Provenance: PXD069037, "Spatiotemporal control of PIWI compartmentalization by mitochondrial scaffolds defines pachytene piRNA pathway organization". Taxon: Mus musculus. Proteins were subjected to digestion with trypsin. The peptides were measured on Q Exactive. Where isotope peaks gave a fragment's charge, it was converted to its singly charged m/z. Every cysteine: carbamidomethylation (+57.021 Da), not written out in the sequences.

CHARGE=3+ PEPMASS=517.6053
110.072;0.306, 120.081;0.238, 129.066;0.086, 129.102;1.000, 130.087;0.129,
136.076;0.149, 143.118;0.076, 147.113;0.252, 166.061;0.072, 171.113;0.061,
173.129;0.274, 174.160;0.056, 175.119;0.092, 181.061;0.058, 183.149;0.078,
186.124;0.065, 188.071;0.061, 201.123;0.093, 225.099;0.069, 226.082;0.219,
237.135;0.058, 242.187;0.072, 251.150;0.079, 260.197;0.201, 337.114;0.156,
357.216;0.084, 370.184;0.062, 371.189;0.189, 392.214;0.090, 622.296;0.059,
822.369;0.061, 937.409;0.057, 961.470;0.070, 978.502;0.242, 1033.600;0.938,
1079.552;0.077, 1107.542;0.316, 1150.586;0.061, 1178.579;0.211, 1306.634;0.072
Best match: LHGLGLEHMTDSLK
Posterior probability: 0.60
Alternative assignments: something unlisted (confidence 0.40)
Observed mass: 1549.794 Da
Peak identities: y(1)-H2O+ at 129.102, immonium H at 110.072, y(1)+ at 147.113, y(2)+ at 260.197, y(1)-NH3+ at 130.087, b(2)+ at 251.150, y(2)-H2O+ at 242.187